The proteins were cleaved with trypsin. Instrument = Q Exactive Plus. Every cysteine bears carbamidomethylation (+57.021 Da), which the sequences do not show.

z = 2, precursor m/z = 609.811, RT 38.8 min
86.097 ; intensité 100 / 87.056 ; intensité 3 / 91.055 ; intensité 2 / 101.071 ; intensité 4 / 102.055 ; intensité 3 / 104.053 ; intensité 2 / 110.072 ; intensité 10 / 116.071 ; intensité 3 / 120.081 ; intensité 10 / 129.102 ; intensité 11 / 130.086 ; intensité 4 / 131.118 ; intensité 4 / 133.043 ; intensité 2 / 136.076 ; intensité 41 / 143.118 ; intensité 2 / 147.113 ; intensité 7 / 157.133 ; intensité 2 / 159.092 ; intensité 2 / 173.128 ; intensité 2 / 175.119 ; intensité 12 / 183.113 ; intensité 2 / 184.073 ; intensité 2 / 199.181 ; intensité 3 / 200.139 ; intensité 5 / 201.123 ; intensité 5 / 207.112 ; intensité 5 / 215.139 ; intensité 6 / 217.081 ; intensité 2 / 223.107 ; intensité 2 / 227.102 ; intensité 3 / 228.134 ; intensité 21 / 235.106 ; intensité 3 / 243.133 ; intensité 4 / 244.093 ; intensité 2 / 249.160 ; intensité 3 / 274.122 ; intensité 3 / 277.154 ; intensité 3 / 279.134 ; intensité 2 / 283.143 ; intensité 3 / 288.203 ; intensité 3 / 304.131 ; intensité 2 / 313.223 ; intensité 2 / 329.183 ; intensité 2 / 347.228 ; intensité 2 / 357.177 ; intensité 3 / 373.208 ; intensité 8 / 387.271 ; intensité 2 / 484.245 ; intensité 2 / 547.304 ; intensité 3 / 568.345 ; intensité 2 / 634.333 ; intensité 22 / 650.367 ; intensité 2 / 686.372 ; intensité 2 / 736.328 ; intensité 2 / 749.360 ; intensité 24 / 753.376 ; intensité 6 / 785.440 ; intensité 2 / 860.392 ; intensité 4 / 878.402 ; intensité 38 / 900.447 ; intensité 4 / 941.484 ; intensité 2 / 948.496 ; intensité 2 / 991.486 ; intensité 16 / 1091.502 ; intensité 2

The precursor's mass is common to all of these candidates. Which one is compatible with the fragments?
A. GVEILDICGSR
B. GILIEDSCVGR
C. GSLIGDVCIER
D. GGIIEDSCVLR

D, peptide GGIIEDSCVLR.

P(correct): 99%
Fragment matches:
86.097,Imm-L/I
87.056,a2
102.055,Imm-E
133.043,Imm-C(cam)
175.119,y1
200.139,a3
215.139,int. IE-CO
228.134,b3
243.133,int. IE
288.203,y2
387.271,y3
547.304,y4
634.333,y5
749.360,y6
860.392,y7-H2O
878.402,y7
991.486,y8